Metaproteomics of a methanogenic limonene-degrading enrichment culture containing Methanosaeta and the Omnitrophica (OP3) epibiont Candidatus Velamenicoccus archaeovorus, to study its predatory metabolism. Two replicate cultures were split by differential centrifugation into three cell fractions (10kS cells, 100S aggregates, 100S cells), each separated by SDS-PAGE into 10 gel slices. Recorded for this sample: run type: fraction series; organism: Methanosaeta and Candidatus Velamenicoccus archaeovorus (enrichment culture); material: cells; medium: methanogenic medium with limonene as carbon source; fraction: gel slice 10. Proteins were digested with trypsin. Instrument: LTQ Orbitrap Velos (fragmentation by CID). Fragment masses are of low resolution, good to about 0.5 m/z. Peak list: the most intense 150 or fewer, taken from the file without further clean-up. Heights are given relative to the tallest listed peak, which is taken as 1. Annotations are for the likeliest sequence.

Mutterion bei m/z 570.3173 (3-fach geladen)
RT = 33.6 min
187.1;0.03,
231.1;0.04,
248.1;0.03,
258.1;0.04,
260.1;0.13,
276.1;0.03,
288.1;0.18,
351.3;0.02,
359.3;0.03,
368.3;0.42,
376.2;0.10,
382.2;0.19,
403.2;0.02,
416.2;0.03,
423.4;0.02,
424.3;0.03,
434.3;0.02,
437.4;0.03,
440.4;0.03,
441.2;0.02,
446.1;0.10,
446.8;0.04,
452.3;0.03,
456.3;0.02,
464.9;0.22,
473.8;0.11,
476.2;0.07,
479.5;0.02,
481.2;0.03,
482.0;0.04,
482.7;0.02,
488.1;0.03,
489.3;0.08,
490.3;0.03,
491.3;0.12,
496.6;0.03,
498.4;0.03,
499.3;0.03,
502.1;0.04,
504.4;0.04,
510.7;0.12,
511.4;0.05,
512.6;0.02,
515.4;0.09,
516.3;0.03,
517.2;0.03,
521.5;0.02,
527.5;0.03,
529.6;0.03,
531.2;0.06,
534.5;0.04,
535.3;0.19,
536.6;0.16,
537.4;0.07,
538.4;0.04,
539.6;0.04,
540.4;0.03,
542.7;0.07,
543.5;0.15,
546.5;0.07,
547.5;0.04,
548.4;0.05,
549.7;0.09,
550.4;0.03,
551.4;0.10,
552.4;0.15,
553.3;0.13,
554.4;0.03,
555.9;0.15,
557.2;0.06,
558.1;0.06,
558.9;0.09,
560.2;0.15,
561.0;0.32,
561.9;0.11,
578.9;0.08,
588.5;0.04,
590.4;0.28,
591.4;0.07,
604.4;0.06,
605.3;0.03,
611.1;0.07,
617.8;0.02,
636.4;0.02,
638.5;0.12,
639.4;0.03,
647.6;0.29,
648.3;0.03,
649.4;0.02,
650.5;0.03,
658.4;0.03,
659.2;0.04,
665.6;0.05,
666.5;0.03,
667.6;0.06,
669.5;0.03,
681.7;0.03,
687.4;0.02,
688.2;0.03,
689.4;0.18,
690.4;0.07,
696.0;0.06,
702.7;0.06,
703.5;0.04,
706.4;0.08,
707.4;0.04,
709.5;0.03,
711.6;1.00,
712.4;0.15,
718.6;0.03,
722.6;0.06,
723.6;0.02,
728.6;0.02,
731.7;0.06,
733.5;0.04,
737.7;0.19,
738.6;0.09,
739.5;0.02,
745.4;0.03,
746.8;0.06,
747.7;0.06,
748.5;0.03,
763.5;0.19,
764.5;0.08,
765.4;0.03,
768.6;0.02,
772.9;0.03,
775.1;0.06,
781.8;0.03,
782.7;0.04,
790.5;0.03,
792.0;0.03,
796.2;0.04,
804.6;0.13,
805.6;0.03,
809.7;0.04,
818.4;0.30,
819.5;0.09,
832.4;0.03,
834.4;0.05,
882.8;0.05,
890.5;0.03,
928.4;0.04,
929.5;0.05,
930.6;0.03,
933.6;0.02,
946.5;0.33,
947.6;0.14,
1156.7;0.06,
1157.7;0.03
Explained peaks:
m/z 248.1: y(2)
m/z 260.1: a(2)
m/z 288.1: b(2)
m/z 376.2: y(4)
m/z 382.2: b(6)^2
m/z 416.2: b(3)
m/z 446.1: b(7)^2
m/z 473.8: y(9)^2
m/z 489.3: y(5)
m/z 490.3: y(5)+i
m/z 510.7: b(8)^2
m/z 535.3: b(4)-H2O
m/z 551.4: b(9)-H2O^2
m/z 560.2: b(9)^2
m/z 590.4: y(6)
m/z 591.4: y(6)+i
m/z 638.5: y(12)-H2O^2
m/z 647.6: y(12)^2
m/z 650.5: b(5)
m/z 689.4: y(7)
m/z 690.4: y(7)+i
m/z 711.6: y(13)^2
m/z 763.5: b(6)
m/z 764.5: b(6)+i
m/z 804.6: y(14)^2
m/z 818.4: y(8)
m/z 819.5: y(8)+i
m/z 946.5: y(9)
m/z 947.6: y(9)+i
m/z 1156.7: y(11)
m/z 1157.7: y(11)+i
Proposed peptide: TWKHPIQEVTLGATK - almost certain, 99%
PTMs: none; Formula: C78H125N21O22; Matched intensity: 43%; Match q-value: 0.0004; Observed mass: 1707.930 Da